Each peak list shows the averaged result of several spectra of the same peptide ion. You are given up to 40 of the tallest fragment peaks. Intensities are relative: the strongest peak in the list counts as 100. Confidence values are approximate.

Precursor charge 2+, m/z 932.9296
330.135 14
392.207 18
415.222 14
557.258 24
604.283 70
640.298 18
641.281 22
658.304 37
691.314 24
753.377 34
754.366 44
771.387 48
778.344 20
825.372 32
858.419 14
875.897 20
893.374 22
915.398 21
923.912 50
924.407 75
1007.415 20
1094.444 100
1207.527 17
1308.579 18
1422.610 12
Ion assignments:
ion	m/z
y(4)	392.207
y(6) +PD	604.283
y(7) +S	691.314
y(8) +S	778.344
y(9) +D	893.374
y(10) +N	1007.415
y(11) +S	1094.444
y(12) +I	1207.527
y(13) +T	1308.579
y(14) +N	1422.610
y(17)^2 +GGL	825.372
y(18)^2 +T	875.897
b(4)	330.135
b(6) +LN	557.258
b(7) +T	658.304
b(8) +I	771.387
b(9) +S	858.419
b(7)-H2O	640.298
b(7)-NH3	641.281
b(8)-H2O	753.377
b(8)-NH3	754.366
prec-H2O^2	923.912
prec-NH3^2	924.407
Candidates:
  NTGGLNTISNDSSPDASSK 99%
Chemical formula: C73H121N23O34
Calculated monoisotopic mass: 1863.8446 Da
Stretches of unproven order: P14-D15, A16-K19

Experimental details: This sample is of Zea mays origin. Ion dissociation was performed by CID.